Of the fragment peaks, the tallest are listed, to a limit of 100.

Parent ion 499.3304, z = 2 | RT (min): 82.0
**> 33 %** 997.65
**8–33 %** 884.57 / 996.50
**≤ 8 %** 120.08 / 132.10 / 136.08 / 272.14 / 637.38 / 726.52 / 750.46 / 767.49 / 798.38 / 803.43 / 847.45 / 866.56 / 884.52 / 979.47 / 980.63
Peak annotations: 997.65 p | 726.52 y6 | 866.56 b7 | 750.46 b6-NH3 | 767.49 b6 | 637.38 b5-NH3 | 132.10 y1 | 272.14 b2
Rank 1: RDIRILVL
Reliability: probable, 90%
Not ruled out: none
Calculated monoisotopic mass: 996.6444 Da
Share of listed intensity explained: 76%
Cleavages seen: 3 of 7
From protein: 2',3'-cyclic-nucleotide 3'-phosphodiesterase (CNP, P09543)
Residues: 114-121

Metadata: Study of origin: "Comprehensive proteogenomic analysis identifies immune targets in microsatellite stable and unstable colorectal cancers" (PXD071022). The origin of the sample is Homo sapiens. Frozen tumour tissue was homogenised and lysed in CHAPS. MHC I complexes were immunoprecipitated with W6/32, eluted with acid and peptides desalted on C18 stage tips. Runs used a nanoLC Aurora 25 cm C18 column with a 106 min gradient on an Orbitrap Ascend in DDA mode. Sample conditions: material: primary tumor tissue (large intestine); clinical group: colorectal adenocarcinoma; extract: HLA class I peptides (W6/32 immunoprecipitation). Note that the peptides were measured with no protease digestion. Instrument = Orbitrap Ascend.